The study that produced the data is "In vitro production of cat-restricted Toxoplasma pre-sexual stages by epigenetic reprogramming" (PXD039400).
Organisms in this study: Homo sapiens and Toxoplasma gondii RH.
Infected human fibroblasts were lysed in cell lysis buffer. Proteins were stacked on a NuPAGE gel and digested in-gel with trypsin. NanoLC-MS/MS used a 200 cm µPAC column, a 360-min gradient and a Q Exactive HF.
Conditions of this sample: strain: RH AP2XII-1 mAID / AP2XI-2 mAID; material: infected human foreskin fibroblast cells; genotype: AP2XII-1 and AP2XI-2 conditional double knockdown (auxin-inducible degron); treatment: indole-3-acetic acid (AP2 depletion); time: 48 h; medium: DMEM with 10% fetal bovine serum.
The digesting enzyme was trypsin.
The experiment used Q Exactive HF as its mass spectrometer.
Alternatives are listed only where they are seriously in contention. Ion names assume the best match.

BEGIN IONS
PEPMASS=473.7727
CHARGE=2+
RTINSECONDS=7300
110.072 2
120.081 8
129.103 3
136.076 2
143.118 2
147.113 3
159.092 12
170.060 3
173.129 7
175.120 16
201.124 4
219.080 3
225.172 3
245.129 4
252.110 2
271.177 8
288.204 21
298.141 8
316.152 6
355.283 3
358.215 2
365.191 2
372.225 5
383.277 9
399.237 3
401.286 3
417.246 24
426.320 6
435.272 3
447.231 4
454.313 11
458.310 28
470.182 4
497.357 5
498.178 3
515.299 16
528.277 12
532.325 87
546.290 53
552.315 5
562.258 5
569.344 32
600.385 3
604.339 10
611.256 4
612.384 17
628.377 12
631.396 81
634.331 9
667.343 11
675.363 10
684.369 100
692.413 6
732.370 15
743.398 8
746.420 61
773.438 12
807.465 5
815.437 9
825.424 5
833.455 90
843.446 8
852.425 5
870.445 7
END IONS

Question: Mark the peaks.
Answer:
  175.120 y1
  288.204 y2
  435.272 y3
  532.325 y4
  631.396 y5
  746.420 y6
  833.455 y7
  201.124 b2
  316.152 b3
  271.177 y2-NH3
  515.299 y4-NH3
  815.437 y7-H2O
  298.141 b3-H2O
  173.129 a2
  245.129 PF internal
  358.215 PFL internal
  120.081 immonium F

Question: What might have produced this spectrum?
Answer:
- LSDVPFLR - confident
Looks chimeric with: RLLADDWEELR (3+), giving b3 383.277, y3 417.246, b4 454.313, y4 546.290, b5 569.344, b6 684.369, y5 732.370, b7 870.445